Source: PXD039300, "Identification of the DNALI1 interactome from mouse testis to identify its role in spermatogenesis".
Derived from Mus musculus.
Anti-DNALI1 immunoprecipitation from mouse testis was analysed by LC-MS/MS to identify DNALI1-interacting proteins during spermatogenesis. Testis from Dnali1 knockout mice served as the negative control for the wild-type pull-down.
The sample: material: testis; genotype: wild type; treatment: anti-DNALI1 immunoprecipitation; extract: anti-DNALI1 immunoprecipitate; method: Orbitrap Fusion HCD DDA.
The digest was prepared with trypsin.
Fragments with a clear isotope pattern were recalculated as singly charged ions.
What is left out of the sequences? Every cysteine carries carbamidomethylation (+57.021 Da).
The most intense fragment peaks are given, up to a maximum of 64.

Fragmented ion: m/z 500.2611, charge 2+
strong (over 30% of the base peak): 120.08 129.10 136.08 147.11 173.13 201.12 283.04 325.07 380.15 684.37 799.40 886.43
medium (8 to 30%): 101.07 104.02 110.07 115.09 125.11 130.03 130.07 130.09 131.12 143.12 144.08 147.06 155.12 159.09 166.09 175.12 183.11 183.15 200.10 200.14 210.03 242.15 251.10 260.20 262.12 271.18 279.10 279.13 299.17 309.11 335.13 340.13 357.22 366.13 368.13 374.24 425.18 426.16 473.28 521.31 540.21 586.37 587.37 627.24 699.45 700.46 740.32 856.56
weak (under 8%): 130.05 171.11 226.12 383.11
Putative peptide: LSDYFNIK
Probability: 99%
Molecular formula: C47H70N10O14 | Theoretical neutral mass: 998.5073 Da | Bond coverage: 7 of 7 | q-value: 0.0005 | Source protein: Sperm equatorial segment protein 1 (Spesp1, Q9D5A0) | Residues: 343-350 | Species: Mus musculus
Assignments: [(120.08, "imm(F)"), (129.10, "y1-H2O"), (130.09, "y1-NH3"), (136.08, "imm(Y)"), (147.11, "y1"), (173.13, "a2"), (183.11, "b2-H2O"), (201.12, "b2"), (251.10, "DY-CO internal"), (260.20, "y2"), (262.12, "FN internal"), (279.10, "DY internal"), (357.22, "y3-NH3"), (366.13, "SDY internal"), (374.24, "y3"), (425.18, "YFN internal"), (426.16, "DYF internal"), (521.31, "y4"), (540.21, "DYFN internal"), (684.37, "y5"), (740.32, "b6"), (799.40, "y6"), (886.43, "y7")]